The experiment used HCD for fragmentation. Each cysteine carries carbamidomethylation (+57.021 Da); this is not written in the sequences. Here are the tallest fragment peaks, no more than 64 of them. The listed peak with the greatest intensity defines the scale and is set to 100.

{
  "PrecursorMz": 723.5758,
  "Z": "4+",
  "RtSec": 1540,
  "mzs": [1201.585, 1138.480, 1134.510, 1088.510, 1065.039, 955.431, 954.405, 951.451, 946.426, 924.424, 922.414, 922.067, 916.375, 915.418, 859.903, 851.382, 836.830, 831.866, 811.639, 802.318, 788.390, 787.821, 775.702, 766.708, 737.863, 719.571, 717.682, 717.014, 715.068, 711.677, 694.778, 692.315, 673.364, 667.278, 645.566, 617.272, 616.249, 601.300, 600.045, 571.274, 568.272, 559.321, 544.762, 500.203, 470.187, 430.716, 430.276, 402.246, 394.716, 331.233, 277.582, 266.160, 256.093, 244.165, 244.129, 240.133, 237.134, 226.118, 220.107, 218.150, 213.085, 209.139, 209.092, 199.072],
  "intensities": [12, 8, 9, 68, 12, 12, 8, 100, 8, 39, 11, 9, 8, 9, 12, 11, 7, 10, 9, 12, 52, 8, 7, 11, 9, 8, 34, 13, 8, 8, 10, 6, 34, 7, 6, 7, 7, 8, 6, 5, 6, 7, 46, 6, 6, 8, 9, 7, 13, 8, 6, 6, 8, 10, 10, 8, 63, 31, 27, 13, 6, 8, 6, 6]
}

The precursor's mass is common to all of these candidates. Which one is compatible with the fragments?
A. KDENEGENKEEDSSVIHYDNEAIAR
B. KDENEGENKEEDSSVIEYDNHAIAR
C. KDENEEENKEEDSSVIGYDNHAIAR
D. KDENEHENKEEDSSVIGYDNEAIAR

A, KDENEGENKEEDSSVIHYDNEAIAR. Series b and y, matched ions: 16 for A, 12 for B, 3 for C and 7 for D.

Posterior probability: 99%
Peak annotations: 226.12 (b2-H2O+); 244.13 (b2+); 430.28 (y4+); 470.19 (b4-NH3+); 544.76 (y9++); 559.32 (y5+); 601.30 (y10++); 616.25 (b5+); 673.36 (y6+); 737.86 (y13++); 788.39 (y7+); 802.32 (b7+); 851.38 (y15-NH3++); 859.90 (y15++); 915.42 (y16-H2O++); 916.38 (b8+); 924.42 (y16++); 951.45 (y8+); 1088.51 (y9+); 1201.59 (y10+)